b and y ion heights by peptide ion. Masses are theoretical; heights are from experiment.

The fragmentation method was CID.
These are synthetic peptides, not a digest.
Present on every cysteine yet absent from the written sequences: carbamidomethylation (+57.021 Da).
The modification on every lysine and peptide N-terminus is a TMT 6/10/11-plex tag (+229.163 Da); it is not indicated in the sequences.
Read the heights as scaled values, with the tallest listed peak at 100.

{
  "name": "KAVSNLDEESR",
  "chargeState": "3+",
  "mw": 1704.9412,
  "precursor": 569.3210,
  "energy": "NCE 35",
  "mz": [1119.528, 1048.491, 949.422, 862.390, 766.422, 757.534, 748.347, 722.906, 658.465, 635.263, 593.863, 587.428, 536.350, 524.749, 520.236, 479.808, 431.699, 422.786, 391.194, 379.270, 329.736, 294.218, 262.151, 175.119],
  "height": [2, 2, 8, 3, 10, 5, 3, 87, 42, 4, 100, 2, 12, 1, 27, 19, 3, 6, 7, 12, 9, 6, 26, 3],
  "ann": ["y10", "y9", "y8", "y7", "b10²⁺", "b3", "y6", "b9²⁺", "b2", "y5", "b7²⁺", "b1", "b6²⁺", "y9²⁺", "y4", "b5²⁺", "y7²⁺", "b4²⁺", "y3", "b3²⁺", "b2²⁺", "b1²⁺", "y2", "y1"]
}

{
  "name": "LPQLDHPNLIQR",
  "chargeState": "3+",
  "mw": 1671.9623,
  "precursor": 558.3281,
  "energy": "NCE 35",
  "mz": [933.536, 877.500, 796.477, 749.933, 740.441, 685.903, 681.450, 665.865, 643.389, 629.361, 617.339, 572.819, 568.366, 553.309, 529.346, 515.798, 496.767, 467.271, 440.307, 439.254, 416.262, 370.724, 343.254, 303.178, 175.119],
  "height": [16, 4, 61, 20, 100, 18, 10, 13, 15, 10, 2, 6, 9, 2, 17, 7, 9, 68, 3, 33, 7, 32, 14, 5, 5],
  "ann": ["b6", "y7", "b5", "b11²⁺", "y6", "b10²⁺", "b4", "y11²⁺", "y5", "b9²⁺", "y10²⁺", "b8²⁺", "b3", "y9²⁺", "y4", "b7²⁺", "y8²⁺", "b6²⁺", "b2", "y7²⁺", "y3", "y6²⁺", "b1", "y2", "y1"]
}

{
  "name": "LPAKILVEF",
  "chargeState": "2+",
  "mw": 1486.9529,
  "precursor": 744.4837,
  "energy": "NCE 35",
  "mz": [1193.839, 1145.713, 1094.770, 981.686, 977.623, 868.602, 661.944, 620.365, 597.423, 573.360, 547.889, 511.344, 507.281, 491.347, 489.315, 434.805, 343.254],
  "height": [2, 48, 3, 4, 2, 2, 69, 2, 100, 6, 64, 2, 1, 48, 1, 10, 54],
  "ann": ["b7", "y8", "b6", "b5", "y6", "b4", "b8²⁺", "y5", "b7²⁺", "y8²⁺", "b6²⁺", "b3", "y4", "b5²⁺", "y6²⁺", "b4²⁺", "b1"]
}

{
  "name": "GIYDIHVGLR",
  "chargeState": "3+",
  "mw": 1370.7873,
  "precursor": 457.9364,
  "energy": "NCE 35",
  "mz": [791.450, 678.366, 599.345, 581.352, 563.339, 542.803, 514.292, 464.758, 444.293, 400.276, 347.722, 345.224, 291.180, 175.119],
  "height": [15, 71, 1, 9, 1, 2, 6, 8, 44, 2, 100, 22, 31, 1],
  "ann": ["b5", "b4", "b9²⁺", "y5", "b3", "b8²⁺", "b7²⁺", "b6²⁺", "y4", "b2", "y6²⁺", "y3", "y5²⁺", "y1"]
}